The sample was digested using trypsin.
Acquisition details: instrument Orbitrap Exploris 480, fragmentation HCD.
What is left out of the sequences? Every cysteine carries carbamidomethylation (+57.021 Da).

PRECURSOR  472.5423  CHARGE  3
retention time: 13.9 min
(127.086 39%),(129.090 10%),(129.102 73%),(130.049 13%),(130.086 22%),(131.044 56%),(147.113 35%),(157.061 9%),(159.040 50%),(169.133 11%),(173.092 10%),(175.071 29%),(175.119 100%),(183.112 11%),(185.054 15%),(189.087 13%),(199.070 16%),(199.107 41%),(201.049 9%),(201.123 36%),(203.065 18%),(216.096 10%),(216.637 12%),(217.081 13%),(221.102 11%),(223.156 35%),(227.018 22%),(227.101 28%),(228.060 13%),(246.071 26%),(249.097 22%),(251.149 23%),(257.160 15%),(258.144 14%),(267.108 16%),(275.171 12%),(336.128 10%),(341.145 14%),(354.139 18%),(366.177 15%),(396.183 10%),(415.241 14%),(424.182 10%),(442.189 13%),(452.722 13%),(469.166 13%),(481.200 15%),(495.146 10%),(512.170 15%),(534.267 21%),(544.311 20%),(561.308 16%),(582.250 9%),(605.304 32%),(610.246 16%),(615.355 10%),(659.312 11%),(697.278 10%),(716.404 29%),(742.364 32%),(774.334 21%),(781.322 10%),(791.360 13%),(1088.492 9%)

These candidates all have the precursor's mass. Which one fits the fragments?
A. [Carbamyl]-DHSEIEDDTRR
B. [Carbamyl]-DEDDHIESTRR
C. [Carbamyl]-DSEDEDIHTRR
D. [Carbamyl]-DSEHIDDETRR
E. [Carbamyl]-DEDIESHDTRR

Select D ([Carbamyl]-DSEHIDDETRR). Ion matches (b and y): 7 for A, 3 for B, 4 for C, 9 for D and 3 for E.

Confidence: good, 90%
Fragment ions: 131.04 [a1]; 159.04 [b1]; 175.12 [y1]; 216.64 [y3++]; 228.06 [b2-H2O]; 246.07 [b2]; 336.13 [internal SEH-H2O]; 354.14 [internal SEH]; 366.18 [internal HID]; 396.18 [y6++]; 415.24 [y3-NH3]; 452.72 [y7++]; 481.20 [internal HIDD]; 512.17 [b4]; 561.31 [y4]; 659.31 [y5-NH3]; 774.33 [y6-NH3]; 791.36 [y6]